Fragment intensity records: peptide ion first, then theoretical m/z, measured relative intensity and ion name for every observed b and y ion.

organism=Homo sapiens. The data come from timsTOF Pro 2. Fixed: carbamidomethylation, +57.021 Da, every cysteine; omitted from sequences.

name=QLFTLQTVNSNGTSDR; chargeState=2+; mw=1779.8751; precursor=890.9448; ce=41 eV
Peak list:
389.22[100.00%] b3
490.27[80.66%] b4
603.35[79.35%] b5
731.41[47.34%] b6
736.32[66.02%] y7
850.36[37.33%] y8
1050.48[43.99%] y10
1178.54[71.34%] y11
1392.67[46.00%] y13

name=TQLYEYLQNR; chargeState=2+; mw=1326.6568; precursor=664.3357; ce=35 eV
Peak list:
230.11[51.22%] b2
289.16[22.06%] y2
343.20[62.60%] b3
417.22[37.77%] y3
506.26[19.43%] b4
530.30[46.36%] y4
635.30[11.21%] b5
693.37[33.08%] y5
798.37[28.03%] b6
822.41[89.16%] y6
911.45[9.34%] b7
985.47[100.00%] y7
1098.56[93.85%] y8
1226.62[7.85%] y9

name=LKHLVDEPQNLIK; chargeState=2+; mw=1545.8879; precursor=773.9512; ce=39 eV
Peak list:
379.25[98.49%] b3
492.33[64.65%] b4
591.40[84.23%] b5
706.42[99.27%] b6
712.44[71.44%] y6
835.47[71.44%] b7
956.50[100.00%] y8
1055.57[76.71%] y9
1060.58[97.75%] b9
1168.66[39.09%] y10
1174.62[22.56%] b10
1287.71[42.85%] b11
1305.72[25.56%] y11

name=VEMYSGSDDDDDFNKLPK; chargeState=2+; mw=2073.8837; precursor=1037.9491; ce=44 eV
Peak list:
244.17[100.00%] y2
610.25[64.84%] b5
754.31[4.94%] b7
976.51[30.22%] y8
1099.39[85.69%] b10
1206.56[78.56%] y10
1552.68[28.03%] y14

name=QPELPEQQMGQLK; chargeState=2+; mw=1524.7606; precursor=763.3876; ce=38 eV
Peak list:
226.12[90.58%] b2
576.32[28.27%] y5
704.38[46.07%] y6
832.43[39.79%] y7
1058.53[100.00%] y9
1171.61[64.94%] y10
1300.66[49.73%] y11

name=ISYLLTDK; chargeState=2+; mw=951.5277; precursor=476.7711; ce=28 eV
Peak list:
364.19[22.41%] b3
476.27[84.47%] y4
589.36[92.24%] y5
752.42[100.00%] y6
839.45[54.30%] y7

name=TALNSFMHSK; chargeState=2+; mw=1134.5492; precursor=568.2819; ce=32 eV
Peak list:
371.20[81.64%] y3
502.24[100.00%] y4
649.31[67.87%] y5
736.34[4.59%] y6
850.39[20.92%] y7
963.47[40.82%] y8

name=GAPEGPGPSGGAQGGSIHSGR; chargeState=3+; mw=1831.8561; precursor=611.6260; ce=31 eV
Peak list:
319.17[26.05%] y3
412.18[70.02%] b5
456.23[39.75%] y4
485.25[52.44%] y10 2+
513.76[43.97%] y11 2+
542.27[29.32%] y12 2+
566.26[51.46%] b7
569.32[16.28%] y5
585.78[24.11%] y13 2+
634.31[29.96%] y14 2+
656.35[20.52%] y6
662.82[42.68%] y15 2+
711.35[51.81%] y16 2+
713.37[44.95%] y7
739.86[54.39%] y17 2+
770.39[100.00%] y8
804.38[29.32%] y18 2+
807.36[21.17%] b10
852.91[40.72%] y19 2+
898.45[19.21%] y9
935.42[42.02%] b12
969.49[20.85%] y10
1083.53[39.40%] y12
1170.56[38.43%] y13

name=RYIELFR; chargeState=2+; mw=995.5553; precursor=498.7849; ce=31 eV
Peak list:
320.17[48.83%] b2
322.19[34.74%] y2
435.27[15.03%] y3
562.30[45.53%] b4
564.31[67.14%] y4
675.38[66.21%] b5
677.40[30.98%] y5
822.45[38.96%] b6
840.46[100.00%] y6

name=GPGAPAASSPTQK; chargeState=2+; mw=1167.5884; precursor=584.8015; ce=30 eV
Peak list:
283.14[79.44%] b4
451.23[32.69%] b6
473.27[48.66%] y4
560.30[21.67%] y5
647.34[100.00%] y6
696.33[38.40%] b9
718.37[42.58%] y7
789.41[29.66%] y8
886.46[60.06%] y9
957.50[35.35%] y10
1014.52[3.42%] y11

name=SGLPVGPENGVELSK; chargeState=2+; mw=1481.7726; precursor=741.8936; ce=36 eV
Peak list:
454.27[91.26%] b5
476.27[95.61%] y4
511.29[100.00%] b6
746.40[67.87%] y7
972.50[59.13%] y9
1007.52[92.72%] b11
1029.52[40.14%] y10
1128.59[50.34%] y11
1225.64[66.41%] y12

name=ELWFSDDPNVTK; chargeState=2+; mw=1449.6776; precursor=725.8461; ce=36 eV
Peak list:
248.16[77.73%] y2
429.21[68.46%] b3
558.32[76.07%] y5
576.28[53.27%] b4
673.35[72.80%] y6
788.38[38.04%] y7
875.41[100.00%] y8
1022.48[54.35%] y9
1203.53[19.57%] b10
1208.56[34.79%] y10

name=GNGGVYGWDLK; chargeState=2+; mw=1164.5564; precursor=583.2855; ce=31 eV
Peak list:
375.22[85.64%] y3
605.27[81.05%] b7
618.32[93.46%] y5
781.39[89.55%] y6
791.35[100.00%] b8
880.46[60.11%] y7
937.48[94.78%] y8
994.50[62.74%] y9

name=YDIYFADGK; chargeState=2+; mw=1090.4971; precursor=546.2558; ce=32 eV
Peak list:
279.10[84.62%] b2
392.18[50.00%] b3
537.27[67.29%] y5
700.33[98.54%] y6
702.31[96.63%] b5
813.41[36.06%] y7
928.44[100.00%] y8